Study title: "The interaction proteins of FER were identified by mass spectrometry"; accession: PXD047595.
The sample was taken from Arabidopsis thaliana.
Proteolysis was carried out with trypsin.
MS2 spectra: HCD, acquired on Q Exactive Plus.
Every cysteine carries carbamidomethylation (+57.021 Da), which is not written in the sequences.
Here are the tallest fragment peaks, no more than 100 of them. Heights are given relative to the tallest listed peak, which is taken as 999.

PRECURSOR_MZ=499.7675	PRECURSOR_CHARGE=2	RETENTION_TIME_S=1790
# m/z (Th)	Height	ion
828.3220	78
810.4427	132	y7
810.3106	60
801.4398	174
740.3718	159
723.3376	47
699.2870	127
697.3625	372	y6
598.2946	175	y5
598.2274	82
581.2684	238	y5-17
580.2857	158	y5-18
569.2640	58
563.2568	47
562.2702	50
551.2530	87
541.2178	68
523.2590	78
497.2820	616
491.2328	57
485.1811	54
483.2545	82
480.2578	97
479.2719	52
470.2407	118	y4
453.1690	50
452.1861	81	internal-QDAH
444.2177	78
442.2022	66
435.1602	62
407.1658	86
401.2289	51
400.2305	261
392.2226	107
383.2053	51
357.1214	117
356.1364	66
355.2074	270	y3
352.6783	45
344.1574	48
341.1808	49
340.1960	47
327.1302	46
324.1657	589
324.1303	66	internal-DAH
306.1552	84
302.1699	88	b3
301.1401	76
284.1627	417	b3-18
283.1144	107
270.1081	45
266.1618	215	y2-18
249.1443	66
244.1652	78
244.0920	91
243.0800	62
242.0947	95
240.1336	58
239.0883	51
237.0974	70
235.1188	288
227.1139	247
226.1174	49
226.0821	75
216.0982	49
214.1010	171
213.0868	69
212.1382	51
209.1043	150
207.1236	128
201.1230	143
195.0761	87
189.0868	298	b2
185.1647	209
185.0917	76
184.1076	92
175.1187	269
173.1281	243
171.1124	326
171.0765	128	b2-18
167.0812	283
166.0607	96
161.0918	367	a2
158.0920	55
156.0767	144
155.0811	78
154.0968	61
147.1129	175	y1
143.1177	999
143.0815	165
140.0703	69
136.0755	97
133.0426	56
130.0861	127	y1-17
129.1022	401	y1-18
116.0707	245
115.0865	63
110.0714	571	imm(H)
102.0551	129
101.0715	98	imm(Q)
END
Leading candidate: TSLVQDAHK
Certainty: 0.99
PTMs: none; Elemental formula: C42H71N13O15; Share of listed intensity explained: 31%; Observed mass: 997.520 Da; Peptide ends: one end was not made by the enzyme; Residues the ladder does not order: T1-S2, A7-H8